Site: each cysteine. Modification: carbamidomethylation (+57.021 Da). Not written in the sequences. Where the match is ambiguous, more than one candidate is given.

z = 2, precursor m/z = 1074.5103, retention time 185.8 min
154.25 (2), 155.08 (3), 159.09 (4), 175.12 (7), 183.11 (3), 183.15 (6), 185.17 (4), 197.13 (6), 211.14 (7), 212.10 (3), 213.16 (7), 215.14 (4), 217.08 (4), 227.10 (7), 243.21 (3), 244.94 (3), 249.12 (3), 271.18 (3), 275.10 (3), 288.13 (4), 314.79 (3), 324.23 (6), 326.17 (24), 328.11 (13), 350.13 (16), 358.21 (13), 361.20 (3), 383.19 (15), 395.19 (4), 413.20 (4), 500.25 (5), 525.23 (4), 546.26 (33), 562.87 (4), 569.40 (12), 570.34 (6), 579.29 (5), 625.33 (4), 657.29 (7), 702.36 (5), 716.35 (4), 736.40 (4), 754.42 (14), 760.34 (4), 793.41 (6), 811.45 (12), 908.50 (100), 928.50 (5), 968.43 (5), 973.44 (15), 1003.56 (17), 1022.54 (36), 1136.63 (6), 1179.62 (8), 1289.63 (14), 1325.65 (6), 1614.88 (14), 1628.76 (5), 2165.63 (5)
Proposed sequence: (+43.01)-SYGPLDMYRNPGPSGPQLR
How sure: 90%
PTMs: carbamylation on the N-terminus
Chemical formula: C93H142N28O29S
Theoretical neutral mass: 2147.0218 Da
Mass error: -7.3 ppm
Share of listed intensity explained: 39%
Bonds covered: 6 of 18
Protein match: Syntaxin-12 (STX12, Q86Y82)
Observed mass: 2147.006 Da
Peak annotations: 175.12 is y1 | 570.34 is y5 | 754.42 is y7 | 811.45 is y8 | 908.50 is y9 | 1022.54 is y10 | 271.18 is y2-NH3 | 326.17 is internal-PLD | 383.19 is internal-GPLD

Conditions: Organism of origin: Homo sapiens. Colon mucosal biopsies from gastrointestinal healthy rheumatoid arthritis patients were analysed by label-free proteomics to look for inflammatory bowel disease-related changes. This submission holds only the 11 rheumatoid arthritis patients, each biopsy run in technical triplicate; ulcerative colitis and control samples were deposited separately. Sample conditions: material: colon mucosa biopsy; clinical group: rheumatoid arthritis, gastrointestinal healthy; method: label-free LC-MS/MS, Q Exactive Plus, positive DDA. Protease for the digest: trypsin. Fragmentation type: HCD.